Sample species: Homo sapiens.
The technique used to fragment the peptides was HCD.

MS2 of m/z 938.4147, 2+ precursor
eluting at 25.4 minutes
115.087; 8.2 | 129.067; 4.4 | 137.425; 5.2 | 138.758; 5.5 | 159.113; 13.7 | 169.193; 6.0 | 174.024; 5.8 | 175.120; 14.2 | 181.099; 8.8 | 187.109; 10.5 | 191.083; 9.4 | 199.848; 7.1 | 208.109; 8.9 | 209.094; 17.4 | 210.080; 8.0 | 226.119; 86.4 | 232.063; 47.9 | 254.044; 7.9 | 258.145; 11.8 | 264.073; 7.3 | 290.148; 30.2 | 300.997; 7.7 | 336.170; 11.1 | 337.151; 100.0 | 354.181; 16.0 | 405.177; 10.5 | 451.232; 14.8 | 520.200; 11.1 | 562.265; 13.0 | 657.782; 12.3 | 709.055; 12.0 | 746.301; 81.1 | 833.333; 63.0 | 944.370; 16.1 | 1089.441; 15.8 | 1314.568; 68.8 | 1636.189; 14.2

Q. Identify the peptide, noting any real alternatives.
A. [-17.0265]-QPQPQPQQQSPEDDDR
Assignment confidence: almost certain

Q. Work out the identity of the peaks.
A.
- y1, 175.120
- y2, 290.148
- y3, 405.177
- y4, 520.200
- y6, 746.301
- y7, 833.333
- y9, 1089.441
- y11, 1314.568
- y11 2+, 657.782
- b2, 209.094
- b3, 337.151
- b5, 562.265
- y8-NH3, 944.370
- b2-H2O, 191.083
- a2, 181.099
- int. PQ, 226.119
- int. QPQ, 354.181
- int. PQPQ, 451.232